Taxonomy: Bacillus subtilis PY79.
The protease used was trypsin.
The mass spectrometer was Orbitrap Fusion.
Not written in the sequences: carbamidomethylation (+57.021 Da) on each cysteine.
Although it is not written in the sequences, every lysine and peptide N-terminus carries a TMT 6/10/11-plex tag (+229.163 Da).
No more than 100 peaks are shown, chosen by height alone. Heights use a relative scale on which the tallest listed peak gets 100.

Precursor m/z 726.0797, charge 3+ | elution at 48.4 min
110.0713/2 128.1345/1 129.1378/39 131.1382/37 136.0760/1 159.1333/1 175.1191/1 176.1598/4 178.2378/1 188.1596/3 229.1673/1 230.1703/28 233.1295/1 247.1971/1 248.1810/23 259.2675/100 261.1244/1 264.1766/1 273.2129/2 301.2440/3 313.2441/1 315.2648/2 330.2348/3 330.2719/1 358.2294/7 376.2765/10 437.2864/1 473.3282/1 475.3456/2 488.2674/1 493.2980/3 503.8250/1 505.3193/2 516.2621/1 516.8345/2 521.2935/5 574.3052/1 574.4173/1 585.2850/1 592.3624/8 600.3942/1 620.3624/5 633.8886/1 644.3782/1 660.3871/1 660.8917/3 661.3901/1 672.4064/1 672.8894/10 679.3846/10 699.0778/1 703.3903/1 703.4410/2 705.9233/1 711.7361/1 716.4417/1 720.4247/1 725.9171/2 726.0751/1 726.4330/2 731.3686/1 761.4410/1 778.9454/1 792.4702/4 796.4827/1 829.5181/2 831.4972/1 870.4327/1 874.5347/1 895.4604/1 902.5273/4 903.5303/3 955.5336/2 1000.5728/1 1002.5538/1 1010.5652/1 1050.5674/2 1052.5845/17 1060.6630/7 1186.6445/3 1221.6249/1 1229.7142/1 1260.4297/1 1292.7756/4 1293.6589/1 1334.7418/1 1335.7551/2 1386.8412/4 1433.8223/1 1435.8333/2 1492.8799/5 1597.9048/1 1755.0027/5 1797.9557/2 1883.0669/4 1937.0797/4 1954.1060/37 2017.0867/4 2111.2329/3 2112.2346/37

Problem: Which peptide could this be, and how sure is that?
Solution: QYVM[+15.9949]KPYISSEK (firm)

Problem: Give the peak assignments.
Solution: 376.2765 (y1); 505.3193 (y2); 679.3846 (y4); 792.4702 (y5); 955.5336 (y6); 1052.5845 (y7); 778.9454 (y9 2+); 358.2294 (b1); 521.2935 (b2); 620.3624 (b3); 1492.8799 (y9-CH4SO); 1755.0027 (y11-CH4SO); 1060.6630 (b5-CH4SO); 330.2348 (a1); 493.2980 (a2); 592.3624 (a3); 136.0760 (immonium Y); 230.1703 (whole tag); 128.1345 (tag reporter); 129.1378 (tag reporter); 131.1382 (tag reporter)

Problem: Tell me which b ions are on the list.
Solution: b1, b2 and b3.

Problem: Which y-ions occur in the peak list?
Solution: y1, y2, y4, y5, y6, y7 and y9.

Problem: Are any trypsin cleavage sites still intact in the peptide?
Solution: No site was missed.

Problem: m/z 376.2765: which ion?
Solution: It is y1 at m/z 376.2765: the last residue (K), charge 1+.